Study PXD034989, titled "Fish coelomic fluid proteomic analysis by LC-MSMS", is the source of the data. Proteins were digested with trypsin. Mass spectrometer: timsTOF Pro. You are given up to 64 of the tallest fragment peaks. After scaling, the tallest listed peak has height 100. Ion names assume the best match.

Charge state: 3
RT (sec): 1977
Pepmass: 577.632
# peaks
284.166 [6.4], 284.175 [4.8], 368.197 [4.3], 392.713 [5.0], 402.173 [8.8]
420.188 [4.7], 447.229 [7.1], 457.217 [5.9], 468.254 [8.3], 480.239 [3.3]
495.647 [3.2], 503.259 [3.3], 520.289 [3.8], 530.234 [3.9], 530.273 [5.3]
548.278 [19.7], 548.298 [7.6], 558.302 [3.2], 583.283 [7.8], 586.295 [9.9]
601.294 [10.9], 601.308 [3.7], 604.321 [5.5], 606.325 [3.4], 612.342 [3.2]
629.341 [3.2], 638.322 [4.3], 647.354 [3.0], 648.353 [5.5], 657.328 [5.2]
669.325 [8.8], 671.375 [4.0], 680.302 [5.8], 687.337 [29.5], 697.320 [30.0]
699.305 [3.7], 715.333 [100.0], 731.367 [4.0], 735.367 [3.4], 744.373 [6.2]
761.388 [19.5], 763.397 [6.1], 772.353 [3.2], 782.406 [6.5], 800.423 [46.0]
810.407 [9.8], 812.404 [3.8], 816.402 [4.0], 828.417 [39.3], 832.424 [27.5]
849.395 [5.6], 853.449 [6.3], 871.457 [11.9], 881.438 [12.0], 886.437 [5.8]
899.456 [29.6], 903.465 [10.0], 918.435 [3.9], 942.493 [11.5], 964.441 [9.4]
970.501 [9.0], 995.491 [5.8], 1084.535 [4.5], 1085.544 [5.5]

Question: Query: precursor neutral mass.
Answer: Computed: 1729.874 Da. Method: (m/z − 1.00728) × 3.

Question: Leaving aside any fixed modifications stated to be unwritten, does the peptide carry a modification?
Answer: The answer is no.

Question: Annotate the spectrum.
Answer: 284.18 [y2+ +HK], 447.23 [y3+ +Y], 548.28 [y4+ +T], 647.35 [y5+ +V], 761.39 [y6+ +N], 832.42 [y7+ +A], 903.47 [y8+ +A], 601.29 [b5+], 715.33 [b6+ +N], 828.42 [b7+ +L], 899.46 [b8+ +A], 970.50 [b9+ +A], 1084.54 [b10+ +N], 530.27 [y4-H2O+], 629.34 [y5-H2O+], 744.37 [y6-NH3+], 886.44 [y8-NH3+], 468.25 [b4-H2O+], 583.28 [b5-H2O+], 697.32 [b6-H2O+], 810.41 [b7-H2O+], 881.44 [b8-H2O+], 687.34 [a6+], 800.42 [a7+], 871.46 [a8+], 942.49 [a9+], 402.17 [int TYH], 1085.54 [b10+ isotope]

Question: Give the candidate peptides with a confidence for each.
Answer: ESLRDNLAANVTYHK [firm, 99%]

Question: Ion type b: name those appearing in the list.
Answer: b5, b6, b7, b8, b9 and b10.